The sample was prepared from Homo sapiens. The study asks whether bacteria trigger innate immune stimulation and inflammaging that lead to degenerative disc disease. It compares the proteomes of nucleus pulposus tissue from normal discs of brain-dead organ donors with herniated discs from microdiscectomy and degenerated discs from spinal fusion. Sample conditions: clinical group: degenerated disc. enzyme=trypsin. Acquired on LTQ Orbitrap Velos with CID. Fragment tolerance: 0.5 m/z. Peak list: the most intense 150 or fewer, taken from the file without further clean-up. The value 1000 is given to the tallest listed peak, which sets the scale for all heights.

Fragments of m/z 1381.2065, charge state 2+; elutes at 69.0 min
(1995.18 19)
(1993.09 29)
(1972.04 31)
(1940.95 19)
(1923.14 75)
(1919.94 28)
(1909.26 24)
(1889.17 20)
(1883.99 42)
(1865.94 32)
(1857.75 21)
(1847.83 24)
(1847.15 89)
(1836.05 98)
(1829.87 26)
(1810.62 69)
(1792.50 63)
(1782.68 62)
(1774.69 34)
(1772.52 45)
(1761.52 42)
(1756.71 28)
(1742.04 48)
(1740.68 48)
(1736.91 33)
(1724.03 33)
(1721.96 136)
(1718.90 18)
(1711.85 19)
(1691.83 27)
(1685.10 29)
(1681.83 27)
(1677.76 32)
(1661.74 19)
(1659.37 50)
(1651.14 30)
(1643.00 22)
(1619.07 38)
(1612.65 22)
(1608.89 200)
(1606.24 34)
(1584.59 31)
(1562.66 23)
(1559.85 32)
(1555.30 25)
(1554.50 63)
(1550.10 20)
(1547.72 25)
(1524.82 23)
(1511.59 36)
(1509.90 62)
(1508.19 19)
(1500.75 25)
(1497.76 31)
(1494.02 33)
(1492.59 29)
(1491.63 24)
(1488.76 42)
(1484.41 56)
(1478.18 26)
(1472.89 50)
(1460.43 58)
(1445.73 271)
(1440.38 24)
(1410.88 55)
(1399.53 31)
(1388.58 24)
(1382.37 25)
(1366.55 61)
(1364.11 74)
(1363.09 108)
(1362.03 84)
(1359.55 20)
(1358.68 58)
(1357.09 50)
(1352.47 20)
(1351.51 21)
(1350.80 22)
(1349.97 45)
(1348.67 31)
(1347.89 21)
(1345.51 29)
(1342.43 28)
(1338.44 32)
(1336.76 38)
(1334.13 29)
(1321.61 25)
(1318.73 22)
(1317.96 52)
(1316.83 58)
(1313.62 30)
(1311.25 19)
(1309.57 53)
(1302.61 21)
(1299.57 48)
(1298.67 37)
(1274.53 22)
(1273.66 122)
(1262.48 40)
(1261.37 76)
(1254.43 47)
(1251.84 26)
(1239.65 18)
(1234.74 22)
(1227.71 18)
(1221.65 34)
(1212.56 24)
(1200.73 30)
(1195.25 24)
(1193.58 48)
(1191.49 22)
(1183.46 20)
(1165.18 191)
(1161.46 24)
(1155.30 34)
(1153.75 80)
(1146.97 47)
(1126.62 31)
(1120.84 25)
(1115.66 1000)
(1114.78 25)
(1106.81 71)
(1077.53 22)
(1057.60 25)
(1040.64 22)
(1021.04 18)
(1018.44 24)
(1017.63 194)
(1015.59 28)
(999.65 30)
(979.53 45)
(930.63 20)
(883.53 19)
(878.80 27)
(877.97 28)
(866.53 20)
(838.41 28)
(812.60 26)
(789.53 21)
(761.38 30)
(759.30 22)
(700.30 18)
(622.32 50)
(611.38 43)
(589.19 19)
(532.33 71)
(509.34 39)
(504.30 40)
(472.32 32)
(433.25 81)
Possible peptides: {"[Carbamidomethyl]-FDLVPVPTNLYGDFFTGDAYVILK": "75%"}
Fragment ions:
472.32 y(4)
979.53 y(9)
1126.62 y(10) +F
1273.66 y(11) +F
1445.73 y(13) +GD
1608.89 y(14) +Y
1721.96 y(15) +L
1836.05 y(16) +N
1017.63 y(18) 2+ +PT
1115.66 y(20) 2+ +PV
1165.18 y(21) 2+ +V
433.25 b(3) +[Carbamidomethyl]-FDL
532.33 b(4) +V
1040.64 b(9)
1153.75 b(10) +L
1316.83 b(11) +Y
1488.76 b(13) +GD
1883.99 b(16) +FFT
1940.95 b(17) +G
611.38 b(5)-H2O
1298.67 b(11)-H2O
1865.94 b(16)-H2O
504.30 a(4)
1274.53 y(11) iso1
1317.96 b(11) iso1